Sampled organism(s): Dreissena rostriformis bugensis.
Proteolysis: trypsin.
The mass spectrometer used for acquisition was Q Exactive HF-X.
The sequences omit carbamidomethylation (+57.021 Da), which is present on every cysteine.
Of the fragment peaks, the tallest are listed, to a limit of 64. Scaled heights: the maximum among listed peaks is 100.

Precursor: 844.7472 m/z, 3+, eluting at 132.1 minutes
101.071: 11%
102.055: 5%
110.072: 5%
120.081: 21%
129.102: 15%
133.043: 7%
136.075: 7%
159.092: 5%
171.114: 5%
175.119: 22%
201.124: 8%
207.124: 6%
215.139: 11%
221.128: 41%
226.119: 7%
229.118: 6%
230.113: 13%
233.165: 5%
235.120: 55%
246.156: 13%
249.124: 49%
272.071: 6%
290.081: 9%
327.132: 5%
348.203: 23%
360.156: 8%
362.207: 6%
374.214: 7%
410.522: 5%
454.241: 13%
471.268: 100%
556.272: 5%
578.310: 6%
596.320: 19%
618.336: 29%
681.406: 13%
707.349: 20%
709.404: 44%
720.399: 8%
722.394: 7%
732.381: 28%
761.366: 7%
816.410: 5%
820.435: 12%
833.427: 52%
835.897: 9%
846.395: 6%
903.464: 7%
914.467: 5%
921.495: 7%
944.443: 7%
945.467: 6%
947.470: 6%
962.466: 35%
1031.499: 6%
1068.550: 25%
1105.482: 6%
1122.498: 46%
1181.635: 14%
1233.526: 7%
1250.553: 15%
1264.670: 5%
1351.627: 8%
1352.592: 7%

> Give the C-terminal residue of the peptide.
R, arginine.

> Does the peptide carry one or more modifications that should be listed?
No modifications to list.

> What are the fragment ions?
imm(Q) (101.071), imm(E) (102.055), imm(H) (110.072), imm(F) (120.081), imm(C(cam)) (133.043), y1 (175.119), internal DI-CO (201.124), internal PH-CO (207.124), internal IT (215.139), a2 (221.128), internal PQ (226.119), internal DI (229.118), internal TQ (230.113), internal PH (235.120), y2 (246.156), b2 (249.124), internal CE-H2O (272.071), internal CE (290.081), internal IPH (348.203), internal PFD (360.156), b3 (362.207), y3 (374.214), y4-NH3 (454.241), y4 (471.268), b5-H2O (578.310), b5 (596.320), y5 (618.336), a6 (681.406), internal PHIPFD (707.349), b6 (709.404), y6 (732.381), y7 (833.427), y8 (962.466), b17++ (1031.499), b9 (1068.550), y9-NH3 (1105.482), y9 (1122.498), b10 (1181.635), y10-NH3 (1233.526), y10 (1250.553), b11-H2O (1264.670)

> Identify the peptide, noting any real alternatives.
TFIPHIPFDITQCETNFPQAR
Confidence in the match: confident, 99%